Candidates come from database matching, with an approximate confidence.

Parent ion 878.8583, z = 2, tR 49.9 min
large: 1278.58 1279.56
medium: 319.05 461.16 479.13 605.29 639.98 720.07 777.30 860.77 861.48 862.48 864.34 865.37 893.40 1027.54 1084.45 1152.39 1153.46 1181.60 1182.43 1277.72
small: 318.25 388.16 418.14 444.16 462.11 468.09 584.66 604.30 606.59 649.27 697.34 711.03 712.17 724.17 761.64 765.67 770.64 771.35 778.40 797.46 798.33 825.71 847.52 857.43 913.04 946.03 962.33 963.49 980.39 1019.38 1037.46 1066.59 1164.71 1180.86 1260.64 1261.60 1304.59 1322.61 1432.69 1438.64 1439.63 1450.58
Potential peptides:
* C(+57.02)GTC(+57.02)PPGYSGN(+0.98)GIQC(+57.02)K - 0.98
PTMs: carbamidomethylation on C1, carbamidomethylation on C4, deamidation on N11 and carbamidomethylation on C15
Error: +0.3 ppm
Bonds covered: 11 of 15
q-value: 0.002
Measured neutral mass: 1755.702 Da
Ions assigned: b3 319.05, y3-17 418.14, b4-18 461.16, b4 479.13, y5 605.29, y12^2 639.98, b7-18 712.17, y13^2 720.07, y7 777.30, y7 isotope 778.40, y8 864.34, b8 893.40, b9-18 962.33, b9 980.39, b10-18 1019.38, y9 1027.54, b10 1037.46, y10 1084.45, b11 1152.39, b11 isotope 1153.46, y11 1181.60, y11 isotope 1182.43, y12-18 1260.64, y12-17 1261.60, y12 1278.58, y12 isotope 1279.56, b13-18 1304.59, b13 1322.61, y13 1438.64, y13 isotope 1439.63, b14 1450.58

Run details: Organism(s): Canis lupus familiaris. Sample conditions: strain: MDCK; material: extracellular vesicles from conditioned medium; medium: MEM with 5% exosome-depleted FBS; extract: ultracentrifugation pellet, tryptic digest. Peptides were produced with trypsin as the protease. MS instrument: LTQ Orbitrap Elite. Fragment masses are of low resolution, good to about 0.5 m/z.